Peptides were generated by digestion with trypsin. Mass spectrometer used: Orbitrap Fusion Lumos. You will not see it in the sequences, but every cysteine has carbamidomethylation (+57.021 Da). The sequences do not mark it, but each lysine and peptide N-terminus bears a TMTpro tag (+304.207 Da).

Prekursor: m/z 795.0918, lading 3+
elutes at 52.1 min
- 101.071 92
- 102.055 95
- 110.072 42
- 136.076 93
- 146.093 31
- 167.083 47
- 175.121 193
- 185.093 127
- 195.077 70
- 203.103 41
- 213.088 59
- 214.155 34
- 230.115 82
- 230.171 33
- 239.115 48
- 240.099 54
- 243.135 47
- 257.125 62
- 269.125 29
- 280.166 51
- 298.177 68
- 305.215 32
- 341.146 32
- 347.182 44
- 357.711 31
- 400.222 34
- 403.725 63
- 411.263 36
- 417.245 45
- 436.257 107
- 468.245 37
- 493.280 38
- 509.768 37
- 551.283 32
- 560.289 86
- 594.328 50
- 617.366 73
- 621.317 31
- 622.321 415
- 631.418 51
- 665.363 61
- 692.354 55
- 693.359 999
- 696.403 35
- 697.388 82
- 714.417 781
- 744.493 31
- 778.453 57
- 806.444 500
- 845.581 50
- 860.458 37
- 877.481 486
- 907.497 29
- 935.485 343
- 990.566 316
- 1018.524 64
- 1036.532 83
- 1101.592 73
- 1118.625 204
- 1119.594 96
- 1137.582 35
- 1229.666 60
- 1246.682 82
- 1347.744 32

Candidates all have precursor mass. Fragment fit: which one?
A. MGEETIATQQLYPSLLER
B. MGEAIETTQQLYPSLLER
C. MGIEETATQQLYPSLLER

Answer: B (MGEAIETTQQLYPSLLER). Matched b and y ion counts: 15 for A, 18 for B and 14 for C.

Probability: 0.99
Ion assignments:
b4 693.359
y6 714.417
b5 806.444
y7 877.481
b3 622.321
b6 935.485
y8 990.566
y9 1118.625
y1 175.121
PS internal 185.093
b1 436.257
imm. E 102.055
imm. Y 136.076
imm. Q 101.071
b7 1036.532
y10 1246.682
y6-NH3 697.388
TQ internal 230.115
y9-NH3 1101.592
y5 617.366
PSL internal 298.177
b7-H2O 1018.524
QQ internal 257.125
y11-H2O(2+) 665.363
y10-NH3 1229.666
a5 778.453
PSL-H2O internal 280.166
a3 594.328
IE internal 243.135
PS-H2O internal 167.083
y3 417.245
TT internal 203.103
b2 493.280
y7-NH3 860.458
PSLL internal 411.263
b8 1137.582
y6-H2O 696.403
y3-NH3 400.222
tag ion 305.215
y11 1347.744
y6(2+) 357.711
a6 907.497